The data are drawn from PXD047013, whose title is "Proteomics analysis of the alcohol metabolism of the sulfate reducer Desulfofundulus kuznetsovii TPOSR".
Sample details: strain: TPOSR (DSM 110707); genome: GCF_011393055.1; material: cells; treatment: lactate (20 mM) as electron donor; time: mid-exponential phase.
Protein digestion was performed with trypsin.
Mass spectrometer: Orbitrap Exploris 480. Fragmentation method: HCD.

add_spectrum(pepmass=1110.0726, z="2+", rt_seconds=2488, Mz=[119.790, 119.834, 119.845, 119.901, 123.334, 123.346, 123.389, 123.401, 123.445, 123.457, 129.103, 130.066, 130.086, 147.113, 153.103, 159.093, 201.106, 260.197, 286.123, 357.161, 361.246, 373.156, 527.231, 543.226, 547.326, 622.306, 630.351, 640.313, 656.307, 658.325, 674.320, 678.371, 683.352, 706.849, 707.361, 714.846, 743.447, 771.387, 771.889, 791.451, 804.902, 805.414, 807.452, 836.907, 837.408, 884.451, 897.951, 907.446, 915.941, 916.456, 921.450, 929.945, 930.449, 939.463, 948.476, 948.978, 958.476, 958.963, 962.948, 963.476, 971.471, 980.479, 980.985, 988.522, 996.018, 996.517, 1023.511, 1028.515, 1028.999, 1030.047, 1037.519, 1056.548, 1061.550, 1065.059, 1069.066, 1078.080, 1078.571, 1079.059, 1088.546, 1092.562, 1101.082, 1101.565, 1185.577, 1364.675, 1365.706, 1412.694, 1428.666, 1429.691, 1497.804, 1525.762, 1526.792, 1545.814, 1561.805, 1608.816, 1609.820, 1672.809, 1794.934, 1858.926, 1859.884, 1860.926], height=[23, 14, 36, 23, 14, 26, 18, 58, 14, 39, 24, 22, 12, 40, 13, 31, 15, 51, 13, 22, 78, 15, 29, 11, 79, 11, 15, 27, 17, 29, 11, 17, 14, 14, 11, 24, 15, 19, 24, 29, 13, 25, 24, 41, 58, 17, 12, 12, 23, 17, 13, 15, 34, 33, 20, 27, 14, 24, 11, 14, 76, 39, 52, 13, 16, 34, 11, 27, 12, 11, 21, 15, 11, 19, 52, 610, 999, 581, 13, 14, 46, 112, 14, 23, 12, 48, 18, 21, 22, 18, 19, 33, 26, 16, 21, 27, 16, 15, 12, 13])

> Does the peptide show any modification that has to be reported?
Yes, namely oxidation on M16.

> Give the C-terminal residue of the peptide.
Lysine, symbol K.

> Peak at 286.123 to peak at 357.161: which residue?
The gap amounts to 71.038; the matching residue is alanine (A) at residue mass 71.037.

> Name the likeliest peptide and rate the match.
PMGASTIPLRGSEDIM[+15.9949]WTIK (0.95)

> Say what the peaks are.
mz,ion
147.11,y1
260.20,y2
361.25,y3
547.33,y4
807.45,y6
1561.81,y13
996.02,y18++
1061.55,y19++
286.12,b3
357.16,b4
658.33,b7
1412.69,b14
706.85,b14++
1525.76,b15
1672.81,b16
836.91,b16++
929.95,b17++
980.48,b18++
129.10,y1-H2O
130.09,y1-NH3
743.45,y6-CH4SO
1497.80,y13-CH4SO
527.23,b6-H2O
640.31,b7-H2O
1608.82,b16-CH4SO
971.47,b18-H2O++
201.11,a2
1101.57,precursor-NH3++
159.09,imm(W)
837.41,b16++ 13C
980.99,b18++ 13C
996.52,y18++ 13C
1609.82,b16-CH4SO 13C

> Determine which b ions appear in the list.
b3, b4, b7, b14, b15, b16, b17 and b18.

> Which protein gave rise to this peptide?
Dissimilatory adenylylsulfate reductase beta subunit (SAMN02745219_03057, A0A1M6L4Y0, Desulfofundulus thermosubterraneus), residues 72 to 91.

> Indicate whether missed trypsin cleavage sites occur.
1 missed: after R10.

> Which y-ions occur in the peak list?
y1, y2, y3, y4, y6, y13, y18 and y19.